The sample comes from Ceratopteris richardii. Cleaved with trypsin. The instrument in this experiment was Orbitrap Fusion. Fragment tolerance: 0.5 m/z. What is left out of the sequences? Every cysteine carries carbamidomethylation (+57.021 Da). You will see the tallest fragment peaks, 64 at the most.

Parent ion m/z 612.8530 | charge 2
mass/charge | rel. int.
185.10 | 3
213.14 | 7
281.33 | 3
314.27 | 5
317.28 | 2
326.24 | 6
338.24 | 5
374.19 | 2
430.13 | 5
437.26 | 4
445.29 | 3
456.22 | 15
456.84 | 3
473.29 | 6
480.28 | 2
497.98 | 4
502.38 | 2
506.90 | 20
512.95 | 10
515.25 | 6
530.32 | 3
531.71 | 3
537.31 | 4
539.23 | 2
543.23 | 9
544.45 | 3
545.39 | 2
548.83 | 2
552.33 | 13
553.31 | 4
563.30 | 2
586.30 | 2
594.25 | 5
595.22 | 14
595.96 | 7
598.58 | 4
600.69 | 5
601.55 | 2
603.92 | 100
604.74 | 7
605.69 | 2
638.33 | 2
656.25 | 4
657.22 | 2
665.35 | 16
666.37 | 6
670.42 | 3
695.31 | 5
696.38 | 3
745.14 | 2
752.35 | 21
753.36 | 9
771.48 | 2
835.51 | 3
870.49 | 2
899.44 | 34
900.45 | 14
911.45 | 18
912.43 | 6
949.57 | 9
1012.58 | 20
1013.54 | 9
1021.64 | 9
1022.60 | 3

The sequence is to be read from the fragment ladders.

The precursor at m/z 612.8530, charge 2+, has a neutral mass of 1223.691 Da.

y ions, from the C-terminus, starting at water plus a proton (19.018):
y(n) 317.28: +298.26 = unidentified residues
y(n) 480.28: +163.00 = Y
y(n) 537.31: +57.03 = G
y(n) 638.33: +101.02 = T
y(n) 695.31: +56.98 = G
y(n) 752.35: +57.04 = G
y(n) 899.44: +147.09 = F
y(n) 1012.58: +113.14 = L/I
Final y -> MH+: 212.12 = a mass that would fit D + P, or L/I + V

Stepping through the b ions from the N-terminus, beginning from a proton (1.007):
b2 213.14: +212.13 = a mass that would fit D + P, or L/I + V
b3 326.24: +113.10 = L/I
b4 473.29: +147.05 = F
b5 530.32: +57.03 = G
b(n) 1021.64: +491.32 = unidentified residues
What is left from the last b ion to MH+ less water: 185.05 = a mass that would fit A + N, or G + K/Q

Joining the ladders at b 1021.64 and y 317.28: 113.21 = L/I

These singly charged ions give only part of the sequence: {212.13}LFGGTGYL{185.05}. Each L may be isoleucine.

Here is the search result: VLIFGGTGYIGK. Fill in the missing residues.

- VL: calculated 212.152, observed 212.13
- GK: calculated 185.116, observed 185.05
Its calculated mass is 1223.691 Da, and the precursor gives 1223.691.

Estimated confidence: 0.99
Interpreted peaks: p-H2O²⁺ = 603.92, y9 = 899.44, y8 = 752.35, y10²⁺ = 506.90, y10 = 1012.58, b4-NH3 = 456.22, y9+i = 900.45, y8+i = 753.36, y10+i = 1013.54, b10 = 1021.64, b2 = 213.14, b4 = 473.29, b3 = 326.24, y7 = 695.31, y5 = 537.31, b7-H2O = 670.42, b5 = 530.32, a2 = 185.10, b10+i = 1022.60, a4 = 445.29, y7+i = 696.38, a5 = 502.38, y4 = 480.28, y6 = 638.33, y3 = 317.28